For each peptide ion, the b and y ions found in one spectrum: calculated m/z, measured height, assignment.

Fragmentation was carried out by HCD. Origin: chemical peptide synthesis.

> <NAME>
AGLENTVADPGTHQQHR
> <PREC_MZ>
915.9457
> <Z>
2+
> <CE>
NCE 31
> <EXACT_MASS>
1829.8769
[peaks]
175.1190, 61 y1
242.1499, 18 b3
312.1779, 21 y2
371.1925, 21 b4
480.7415, 70 y8 2+
586.2831, 23 b6
685.3515, 29 b7
705.3539, 29 y5
730.8531, 22 y13 2+
871.4156, 133 b9
960.4758, 999 y8
1075.5028, 115 y9
1146.5399, 212 y10
1245.6083, 63 y11
$$$$

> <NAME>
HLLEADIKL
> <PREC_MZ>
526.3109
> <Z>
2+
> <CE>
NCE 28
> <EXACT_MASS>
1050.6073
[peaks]
132.1019, 62 y1
251.1503, 522 b2
260.1969, 301 y2
364.2343, 92 b3
373.2809, 380 y3
493.2769, 85 b4
559.3450, 31 y5
564.3140, 57 b5
679.3409, 999 b6
688.3876, 55 y6
792.4250, 666 b7
801.4716, 425 y7
914.5557, 156 y8
$$$$

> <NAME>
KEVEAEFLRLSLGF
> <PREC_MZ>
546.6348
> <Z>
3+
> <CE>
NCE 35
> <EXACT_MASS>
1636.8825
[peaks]
166.0863, 999 y1
223.1077, 499 y2
258.1448, 70 b2
336.1918, 25 y3
357.2133, 79 b3
486.2558, 61 b4
536.3079, 9 y5
541.3057, 10 y9 2+
551.7982, 160 b9 2+
557.2930, 85 b5
608.3402, 99 b10 2+
651.8563, 364 b11 2+
686.3356, 73 b6
692.4090, 87 y6
708.3983, 89 b12 2+
736.9090, 188 b13 2+
805.4930, 82 y7
833.4039, 30 b7
946.4880, 32 b8
952.5615, 50 y8
1215.6732, 70 b10
1302.7052, 28 b11
$$$$

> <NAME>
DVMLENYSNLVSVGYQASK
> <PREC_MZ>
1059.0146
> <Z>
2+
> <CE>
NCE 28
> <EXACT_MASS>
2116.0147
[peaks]
147.1128, 40 y1
215.1026, 83 b2
234.1448, 71 y2
305.1819, 144 y3
346.1431, 408 b3
433.2405, 55 y4
459.2272, 152 b4
588.2698, 123 b5
596.3038, 50 y5
653.3253, 708 y6
702.3127, 47 b6
752.3937, 228 y7
839.4258, 999 y8
865.3760, 271 b7
938.4942, 487 y9
1051.5782, 157 y10
1165.6212, 255 y11
1179.5350, 243 b10
1252.6532, 377 y12
1278.6035, 78 b11
1415.7166, 64 y13
1529.7594, 138 y14
1658.8020, 71 y15
$$$$

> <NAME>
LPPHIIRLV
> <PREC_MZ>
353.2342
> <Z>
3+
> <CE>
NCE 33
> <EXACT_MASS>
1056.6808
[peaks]
118.0863, 48 y1
211.1441, 23 b2
223.1315, 15 b4 2+
231.1703, 23 y2
375.7529, 799 y6 2+
387.2714, 101 y3
424.2793, 323 y7 2+
445.2558, 26 b4
472.8056, 88 y8 2+
500.3555, 587 y4
613.4396, 999 y5
750.4985, 504 y6
847.5512, 318 y7
$$$$

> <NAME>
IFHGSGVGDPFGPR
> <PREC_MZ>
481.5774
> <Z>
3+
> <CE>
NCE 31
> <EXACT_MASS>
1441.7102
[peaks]
175.1190, 53 y1
238.6344, 10 y4 2+
261.1598, 10 b2
272.1717, 43 y2
287.1608, 893 y5 2+
329.1932, 485 y3
344.6743, 25 y6 2+
349.6847, 10 b7 2+
378.1954, 6 b8 2+
398.2187, 163 b3
435.7089, 44 b9 2+
455.2401, 37 b4
476.2616, 607 y4
484.2352, 6 b10 2+
542.2722, 38 b5
573.3143, 999 y5
586.2802, 22 b12 2+
599.2936, 214 b6
688.3413, 30 y6
698.3621, 117 b7
745.3628, 113 y7
755.3835, 108 b8
870.4105, 265 b9
$$$$

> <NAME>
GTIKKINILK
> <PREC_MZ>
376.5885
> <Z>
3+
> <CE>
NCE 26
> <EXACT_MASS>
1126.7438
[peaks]
147.1128, 477 y1
159.0764, 273 b2
187.1441, 163 y3 2+
244.1656, 27 y4 2+
260.1969, 278 y2
300.7076, 46 y5 2+
321.2209, 30 b6 2+
364.7551, 110 y6 2+
373.2809, 171 y3
378.2423, 38 b7 2+
400.2554, 20 b4
428.8026, 999 y7 2+
434.7844, 168 b8 2+
485.3446, 823 y8 2+
487.3239, 387 y4
491.3264, 212 b9 2+
528.3504, 93 b5
535.8684, 41 y9 2+
600.4079, 308 y5
641.4344, 72 b6
728.5029, 654 y6
755.4774, 68 b7
856.5978, 112 y7
868.5615, 59 b8
$$$$

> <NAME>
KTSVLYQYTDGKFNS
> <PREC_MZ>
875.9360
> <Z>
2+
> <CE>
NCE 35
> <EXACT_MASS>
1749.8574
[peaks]
106.0499, 48 y1
220.0928, 530 y2
230.1499, 737 b2
317.1819, 300 b3
367.1612, 223 y3
416.2504, 687 b4
495.2562, 501 y4
529.3344, 999 b5
552.2776, 979 y5
667.3046, 443 y6
668.3144, 61 y11 2+
692.3978, 799 b6
766.3932, 304 b13 2+
768.3522, 638 y7
820.4564, 605 b7
931.4156, 471 y8
983.5197, 308 b8
1059.4741, 185 y9
1084.5674, 155 b9
1199.5942, 356 b10
1222.5375, 294 y10
1256.6157, 195 b11
$$$$

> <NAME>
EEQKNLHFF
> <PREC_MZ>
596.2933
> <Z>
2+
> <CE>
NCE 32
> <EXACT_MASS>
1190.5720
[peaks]
166.0863, 999 y1
313.1547, 958 y2
450.2136, 918 y3
513.7538, 606 b8 2+
805.4355, 366 y6
879.4319, 818 b7
$$$$

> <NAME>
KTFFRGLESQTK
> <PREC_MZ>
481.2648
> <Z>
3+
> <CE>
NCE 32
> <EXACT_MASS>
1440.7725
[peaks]
147.1128, 199 y1
230.1499, 90 b2
248.1605, 232 y2
376.2191, 16 y3
377.2183, 5 b3
459.7538, 12 y8 2+
463.2511, 97 y4
490.2716, 20 b8 2+
524.2867, 17 b4
533.2880, 117 y9 2+
533.7877, 109 b9 2+
592.2937, 53 y5
597.8170, 61 b10 2+
606.8222, 449 y10 2+
648.3408, 165 b11 2+
657.3461, 999 y11 2+
705.3777, 20 y6
762.3992, 53 y7
918.5003, 10 y8
979.5359, 12 b8
1065.5687, 24 y9
$$$$

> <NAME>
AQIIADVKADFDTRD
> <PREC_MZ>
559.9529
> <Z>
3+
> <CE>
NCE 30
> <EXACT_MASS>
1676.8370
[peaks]
134.0448, 218 y1
200.1030, 999 b2
313.1870, 216 b3
391.1936, 539 y3
484.2276, 207 y8 2+
533.7618, 355 y9 2+
591.2753, 183 y10 2+
626.7938, 613 y11 2+
653.2889, 148 y5
683.3359, 842 y12 2+
739.8779, 923 y13 2+
768.3159, 146 y6
839.3530, 451 y7
967.4479, 203 y8
1066.5164, 56 y9
1181.5433, 34 y10
1252.5804, 108 y11
$$$$

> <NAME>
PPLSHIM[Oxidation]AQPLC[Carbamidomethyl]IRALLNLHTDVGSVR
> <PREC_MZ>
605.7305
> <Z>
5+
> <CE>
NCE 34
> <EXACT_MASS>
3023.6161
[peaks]
175.1190, 324 y1
195.1128, 32 b2
266.6476, 79 b5 2+
323.1896, 136 b6 2+
396.7073, 258 b7 2+
418.2408, 166 y4
432.2258, 142 b8 2+
435.7250, 217 y8 2+
492.2671, 104 y9 2+
496.2551, 177 b9 2+
517.3093, 371 y5
532.2878, 339 b5
605.8306, 919 y11 2+
632.3362, 336 y6
643.3585, 80 b17 3+
645.3719, 114 b6
678.7141, 504 y18 3+
681.3728, 99 b18 3+
721.4003, 124 y19 3+
733.3839, 999 y7
745.0793, 75 y20 3+
870.4428, 183 y8
1017.5675, 212 y18 2+
1021.5555, 99 b18 2+
$$$$

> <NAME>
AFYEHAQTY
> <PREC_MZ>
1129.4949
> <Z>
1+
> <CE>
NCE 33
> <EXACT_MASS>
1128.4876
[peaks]
182.0812, 30 y1
219.1128, 138 b2
283.1288, 27 y2
382.1761, 172 b3
411.1874, 39 y3
511.2187, 107 b4
619.2834, 427 y5
648.2776, 971 b5
719.3148, 999 b6
748.3260, 72 y6
847.3734, 474 b7
911.3893, 75 y7
948.4210, 136 b8
1058.4578, 17 y8
$$$$